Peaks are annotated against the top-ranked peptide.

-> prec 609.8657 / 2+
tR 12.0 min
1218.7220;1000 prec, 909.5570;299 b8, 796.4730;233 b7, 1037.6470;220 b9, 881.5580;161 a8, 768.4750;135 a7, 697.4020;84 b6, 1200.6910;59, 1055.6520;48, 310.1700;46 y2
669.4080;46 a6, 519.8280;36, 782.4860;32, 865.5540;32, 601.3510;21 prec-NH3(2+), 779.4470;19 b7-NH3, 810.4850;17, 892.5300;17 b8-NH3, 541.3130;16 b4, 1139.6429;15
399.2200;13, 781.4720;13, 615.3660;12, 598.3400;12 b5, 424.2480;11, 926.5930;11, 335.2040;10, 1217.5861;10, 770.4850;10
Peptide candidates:
- RQKQGVVLKY (0.99)
Modified residues: none
Molecular formula: C55H95N17O14
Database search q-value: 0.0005
Protein match: Interferon-induced, double-stranded RNA-activated protein kinase (EIF2AK2, P19525)
Location: 18-27
Observed mass: 1217.717 Da

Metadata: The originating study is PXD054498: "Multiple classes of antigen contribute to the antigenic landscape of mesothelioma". Species sampled: Homo sapiens. Experimental condition: material: pleural effusion cells; clinical group: epithelioid malignant pleural mesothelioma; extract: HLA class I peptides (W6/32 immunoprecipitation). The analysis was done without digesting the sample with a protease. The spectra were recorded on Bruker Daltonics timsTOF series.